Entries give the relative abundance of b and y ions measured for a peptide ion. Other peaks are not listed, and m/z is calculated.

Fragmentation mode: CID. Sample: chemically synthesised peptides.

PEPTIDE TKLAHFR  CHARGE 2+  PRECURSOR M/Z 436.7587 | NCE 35
#1 175.1190[2] y1
#2 230.1499[26] b2
#3 322.1874[11] y2
#4 343.2340[14] b3
#5 386.2348[13] y6++
#6 414.2711[13] b4
#7 459.2463[15] y3
#8 530.2834[44] y4
#9 551.3300[6] b5
#10 643.3674[100] y5
#11 698.3984[3] b6

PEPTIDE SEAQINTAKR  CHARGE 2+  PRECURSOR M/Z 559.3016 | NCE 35
#1 175.1190[2] y1
#2 217.0819[15] b2
#3 288.1190[8] b3
#4 303.2139[3] y2
#5 374.2510[6] y3
#6 416.1776[11] b4
#7 451.2643[100] y8++
#8 475.2987[10] y4
#9 529.2617[10] b5
#10 589.3416[38] y5
#11 702.4257[47] y6
#12 744.3522[1] b7
#13 815.3893[2] b8
#14 830.4843[17] y7
#15 901.5214[17] y8
#16 943.4843[3] b9

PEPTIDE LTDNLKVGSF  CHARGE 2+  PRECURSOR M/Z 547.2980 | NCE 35
#1 166.0863[12] y1
#2 215.1390[24] b2
#3 253.1183[17] y2
#4 310.1397[55] y3
#5 330.1660[5] b3
#6 343.1976[2] b6++
#7 409.2082[26] y4
#8 421.2425[2] b8++
#9 440.2322[5] y8++
#10 444.2089[17] b4
#11 464.7585[5] b9++
#12 490.7560[67] y9++
#13 537.3031[83] y5
#14 557.2930[36] b5
#15 650.3872[24] y6
#16 685.3879[19] b6
#17 764.4301[24] y7
#18 784.4564[100] b7
#19 841.4778[12] b8
#20 879.4570[98] y8
#21 928.5098[19] b9
#22 980.5048[14] y9

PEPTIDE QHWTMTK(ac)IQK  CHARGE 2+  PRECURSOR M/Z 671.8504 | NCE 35
#1 266.1248[15] b2
#2 275.1714[9] y2
#3 388.2554[12] y3
#4 446.2520[2] y7++
#5 452.2041[19] b3
#6 478.2263[1] b7++
#7 534.7684[1] b8++
#8 539.2917[9] y8++
#9 553.2518[3] b4
#10 558.3610[21] y4
#11 598.7977[4] b9++
#12 607.8212[11] y9++
#13 659.4086[47] y5
#14 684.2922[4] b5
#15 785.3399[3] b6
#16 790.4492[32] y6
#17 891.4968[69] y7
#18 955.4454[3] b7
#19 1068.5295[6] b8
#20 1077.5762[100] y8
#21 1196.5881[8] b9
#22 1214.6350[1] y9

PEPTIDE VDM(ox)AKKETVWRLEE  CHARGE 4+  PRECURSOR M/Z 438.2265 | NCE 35
#1 148.0604[5] y1
#2 215.1026[2] b2
#3 340.1794[9] b9+++
#4 362.1380[1] b3
#5 366.6874[5] y5++
#6 390.1871[2] y3
#7 397.2119[1] y9+++
#8 402.2059[7] b10+++
#9 409.7075[1] b7++
#10 416.2216[2] y6++
#11 454.2396[15] b11+++
#12 460.2313[2] b8++
#13 463.5893[3] y11+++
#14 491.9343[10] b12+++
#15 509.7655[6] b9++
#16 512.6011[6] y12+++
#17 534.9485[43] b13+++
#18 546.2882[5] y4
#19 550.9434[100] y13+++
#20 694.8802[2] y11++
#21 732.3675[10] y5

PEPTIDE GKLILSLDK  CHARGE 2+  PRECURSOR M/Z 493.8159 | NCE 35
#1 147.1128[2] y1
#2 186.1237[31] b2
#3 262.1397[4] y2
#4 299.2078[18] b3
#5 375.2238[3] y3
#6 412.2918[22] b4
#7 462.2558[30] y4
#8 465.3051[4] y8++
#9 525.3759[13] b5
#10 575.3399[51] y5
#11 612.4079[3] b6
#12 688.4240[70] y6
#13 725.4920[3] b7
#14 801.5081[100] y7
#15 840.5189[15] b8